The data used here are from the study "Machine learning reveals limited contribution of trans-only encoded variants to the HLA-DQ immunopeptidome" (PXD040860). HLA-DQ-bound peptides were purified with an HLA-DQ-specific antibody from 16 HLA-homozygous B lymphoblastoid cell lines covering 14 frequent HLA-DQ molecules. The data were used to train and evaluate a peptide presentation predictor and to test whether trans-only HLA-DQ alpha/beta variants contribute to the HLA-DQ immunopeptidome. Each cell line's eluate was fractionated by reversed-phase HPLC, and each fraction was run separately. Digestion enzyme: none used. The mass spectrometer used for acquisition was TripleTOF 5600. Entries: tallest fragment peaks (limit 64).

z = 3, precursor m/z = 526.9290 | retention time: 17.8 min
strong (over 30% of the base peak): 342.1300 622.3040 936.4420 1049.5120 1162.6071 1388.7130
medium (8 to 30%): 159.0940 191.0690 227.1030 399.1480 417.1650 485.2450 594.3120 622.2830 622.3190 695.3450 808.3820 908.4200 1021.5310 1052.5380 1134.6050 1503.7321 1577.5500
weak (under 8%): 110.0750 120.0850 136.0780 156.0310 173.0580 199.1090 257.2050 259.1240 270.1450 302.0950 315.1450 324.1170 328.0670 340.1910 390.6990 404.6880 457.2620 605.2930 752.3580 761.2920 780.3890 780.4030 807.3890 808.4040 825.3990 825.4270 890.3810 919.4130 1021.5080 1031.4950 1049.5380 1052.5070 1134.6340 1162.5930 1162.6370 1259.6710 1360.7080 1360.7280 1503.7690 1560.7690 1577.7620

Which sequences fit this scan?
1. REAQHWQLLPEDG (99%)

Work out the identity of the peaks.
159.0940: imm(W)
173.0580: y2-H2O
191.0690: y2
199.1090: int(PE-CO)
227.1030: int(PE)
302.0950: y3-H2O
315.1450: int(WQ)
324.1170: int(PED-H2O)
342.1300: int(PED)
399.1480: y4-H2O
417.1650: y4
485.2450: b4
594.3120: a5
622.3040: b5
752.3580: b12++
780.3890: a6
808.3820: b6
919.4130: b7-NH3
936.4420: b7
1021.5310: a8
1049.5380: b8
1162.6071: b9
1259.6710: b10
1360.7080: a11
1388.7130: b11
1503.7321: b12

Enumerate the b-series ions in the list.
b4, b5, b6, b7, b8, b9, b10, b11 and b12.

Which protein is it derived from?
Semaphorin-7A (SEMA7A, O75326), residues 622 to 634.